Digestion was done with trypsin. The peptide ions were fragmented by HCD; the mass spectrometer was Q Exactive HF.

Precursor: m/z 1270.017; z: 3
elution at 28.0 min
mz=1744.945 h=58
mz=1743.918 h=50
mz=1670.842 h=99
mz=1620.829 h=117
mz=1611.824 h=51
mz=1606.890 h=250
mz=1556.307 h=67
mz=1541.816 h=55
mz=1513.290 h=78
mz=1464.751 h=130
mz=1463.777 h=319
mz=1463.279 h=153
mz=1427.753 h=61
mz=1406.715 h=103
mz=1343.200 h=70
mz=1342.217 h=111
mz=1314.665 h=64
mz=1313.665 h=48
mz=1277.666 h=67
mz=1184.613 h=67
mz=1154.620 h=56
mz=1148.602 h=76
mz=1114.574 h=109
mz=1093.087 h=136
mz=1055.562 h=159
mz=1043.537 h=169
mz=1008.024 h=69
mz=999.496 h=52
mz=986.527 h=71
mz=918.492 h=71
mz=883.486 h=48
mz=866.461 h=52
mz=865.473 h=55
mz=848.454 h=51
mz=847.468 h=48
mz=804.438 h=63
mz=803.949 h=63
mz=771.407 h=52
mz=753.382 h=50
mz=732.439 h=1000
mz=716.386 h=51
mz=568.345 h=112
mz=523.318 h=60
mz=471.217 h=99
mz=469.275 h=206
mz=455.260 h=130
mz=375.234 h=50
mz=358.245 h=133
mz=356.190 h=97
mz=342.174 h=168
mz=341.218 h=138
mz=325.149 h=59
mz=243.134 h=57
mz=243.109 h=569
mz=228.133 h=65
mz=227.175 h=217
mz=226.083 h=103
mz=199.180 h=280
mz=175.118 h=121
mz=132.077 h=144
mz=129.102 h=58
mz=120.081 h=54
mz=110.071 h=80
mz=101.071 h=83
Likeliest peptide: LINQVESVLEEQLQGLAEAHPELLVHADPLFVTR
Confidence: fairly high
Molecular formula: C171H275N45O53; Explained intensity: 73%; Backbone bonds with an ion: 18 of 33; Neutral mass: 3807.029 Da
Interpreted peaks:
- 101.071: Imm-Q
- 110.071: Imm-H
- 120.081: Imm-F
- 175.118: y1+
- 199.180: a2+
- 227.175: b2+
- 228.133: int(IN)
- 243.109: int(NQ)
- 243.134: int(LE)
- 341.218: b3+
- 342.174: int(NQV)
- 356.190: int(INQ)
- 375.234: y3+
- 455.260: int(INQV)
- 469.275: b4+
- 471.217: int(NQVE)
- 568.345: b5+
- 732.439: y6+
- 803.949: y14++
- 847.468: y7+
- 865.473: b8-H2O+
- 866.461: b8-NH3+
- 883.486: b8+
- 918.492: y8+
- 1008.024: y18++
- 1055.562: y9+
- 1093.087: y20++
- 1148.602: y21-NH3++
- 1154.620: y10+
- 1342.217: y24++
- 1406.715: y25++
- 1463.279: y26++
- 1463.777: y26++ M+1
- 1556.307: y28++
- 1606.890: y14+
- 1611.824: y29-H2O++
- 1620.829: y29++